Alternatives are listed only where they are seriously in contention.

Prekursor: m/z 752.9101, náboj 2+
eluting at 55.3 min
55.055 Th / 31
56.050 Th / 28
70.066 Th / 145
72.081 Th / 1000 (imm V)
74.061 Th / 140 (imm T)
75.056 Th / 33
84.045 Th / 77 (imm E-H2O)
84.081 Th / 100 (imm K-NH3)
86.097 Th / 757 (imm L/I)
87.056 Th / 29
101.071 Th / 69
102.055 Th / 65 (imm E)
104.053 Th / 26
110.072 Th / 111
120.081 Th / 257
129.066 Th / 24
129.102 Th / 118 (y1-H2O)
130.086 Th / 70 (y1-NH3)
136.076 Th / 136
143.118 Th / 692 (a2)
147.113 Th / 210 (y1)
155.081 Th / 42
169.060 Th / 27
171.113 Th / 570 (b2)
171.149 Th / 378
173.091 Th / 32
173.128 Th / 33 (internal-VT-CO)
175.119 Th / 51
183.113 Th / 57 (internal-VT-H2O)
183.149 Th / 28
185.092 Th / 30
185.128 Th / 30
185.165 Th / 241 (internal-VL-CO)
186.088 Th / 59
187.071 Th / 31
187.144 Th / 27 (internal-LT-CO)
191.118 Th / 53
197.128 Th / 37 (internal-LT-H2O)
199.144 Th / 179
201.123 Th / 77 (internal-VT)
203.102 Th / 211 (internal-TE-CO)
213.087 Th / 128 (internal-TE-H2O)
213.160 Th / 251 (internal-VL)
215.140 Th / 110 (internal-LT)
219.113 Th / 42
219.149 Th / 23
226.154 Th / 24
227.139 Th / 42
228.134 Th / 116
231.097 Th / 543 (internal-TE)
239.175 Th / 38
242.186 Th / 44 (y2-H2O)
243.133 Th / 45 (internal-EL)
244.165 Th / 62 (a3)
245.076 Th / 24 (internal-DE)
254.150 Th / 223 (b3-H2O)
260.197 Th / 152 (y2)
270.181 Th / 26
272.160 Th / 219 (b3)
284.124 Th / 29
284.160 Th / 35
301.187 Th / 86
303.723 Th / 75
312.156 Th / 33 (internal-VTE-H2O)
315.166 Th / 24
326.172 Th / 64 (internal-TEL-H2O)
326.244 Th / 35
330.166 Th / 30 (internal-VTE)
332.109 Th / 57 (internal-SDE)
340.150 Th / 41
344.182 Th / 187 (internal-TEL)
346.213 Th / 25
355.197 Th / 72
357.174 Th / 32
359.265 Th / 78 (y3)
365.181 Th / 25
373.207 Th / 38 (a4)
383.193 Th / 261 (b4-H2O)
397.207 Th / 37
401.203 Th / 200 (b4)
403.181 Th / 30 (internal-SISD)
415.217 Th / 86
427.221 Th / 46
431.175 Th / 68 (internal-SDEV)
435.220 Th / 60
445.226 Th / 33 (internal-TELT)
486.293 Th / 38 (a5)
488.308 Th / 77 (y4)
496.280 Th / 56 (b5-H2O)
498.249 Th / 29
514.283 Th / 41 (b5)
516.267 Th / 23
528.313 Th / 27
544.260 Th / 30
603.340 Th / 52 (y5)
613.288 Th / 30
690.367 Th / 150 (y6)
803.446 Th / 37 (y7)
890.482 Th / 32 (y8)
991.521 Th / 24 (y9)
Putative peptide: AVTELTSISDEVLK
Match probability: 99%
Modifications: none; Formula: C65H113N15O25; Mass error: +1.6 ppm; Explained intensity: 73%; Cleavages seen: 12 of 13; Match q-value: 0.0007; Protein: Orotidine 5'-phosphate decarboxylase (pyrF, A0A3F3GZI9); Taxon: Fructobacillus tropaeoli; Neutral mass: 1503.806 Da; Peptide ends: one end was not made by the enzyme; Order not shown by the fragments: A1-V2

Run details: Source species: Fructobacillus tropaeoli. Sample details: strain: CRL 2034; material: cell-free extract; medium: MRSf; time: 24 h growth; extract: size-exclusion chromatography selenium peak fraction, trypsin digest. Digestion enzyme: trypsin. Spectra from Q Exactive HF, fragmentation method HCD.